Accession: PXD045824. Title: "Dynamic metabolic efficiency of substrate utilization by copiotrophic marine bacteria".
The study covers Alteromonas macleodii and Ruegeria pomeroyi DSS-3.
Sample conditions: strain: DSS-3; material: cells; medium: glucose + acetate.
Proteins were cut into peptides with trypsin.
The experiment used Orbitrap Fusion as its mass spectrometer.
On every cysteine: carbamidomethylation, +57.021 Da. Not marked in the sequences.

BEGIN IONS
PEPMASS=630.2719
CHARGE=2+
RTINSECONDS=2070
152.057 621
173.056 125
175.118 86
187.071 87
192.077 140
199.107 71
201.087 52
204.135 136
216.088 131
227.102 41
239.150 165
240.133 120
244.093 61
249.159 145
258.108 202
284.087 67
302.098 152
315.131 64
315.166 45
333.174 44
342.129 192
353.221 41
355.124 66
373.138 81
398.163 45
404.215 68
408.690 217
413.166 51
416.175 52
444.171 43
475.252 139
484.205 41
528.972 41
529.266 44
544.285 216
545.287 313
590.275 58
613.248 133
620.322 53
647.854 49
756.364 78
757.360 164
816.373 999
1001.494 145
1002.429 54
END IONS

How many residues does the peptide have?
It has 13 residues.

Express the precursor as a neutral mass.
1258.529 Da, the result of (m/z minus 1.00728) times 2.

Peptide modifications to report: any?
No, nothing to report.

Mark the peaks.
{"204.14": "y2", "333.17": "y3", "404.22": "y4", "475.25": "y5", "590.28": "y6", "816.37": "y8", "408.69": "y8++", "1002.43": "y10", "258.11": "b3", "315.13": "b4", "444.17": "b5", "315.17": "y3-H2O", "416.18": "a5", "244.09": "internal ADG", "284.09": "internal DGE-H2O", "302.10": "internal DGE", "342.13": "internal PED", "373.14": "internal ADGE", "413.17": "internal GEPE", "484.21": "internal PEDAA", "613.25": "internal PEDAAE"}

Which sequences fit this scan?
AADGEPEDAAEGK 0.99

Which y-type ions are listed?
y2, y3, y4, y5, y6, y8 and y10.

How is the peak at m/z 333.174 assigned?
The signal at m/z 333.174 corresponds to y3, namely the last 3 residues (EGK), charge 1+.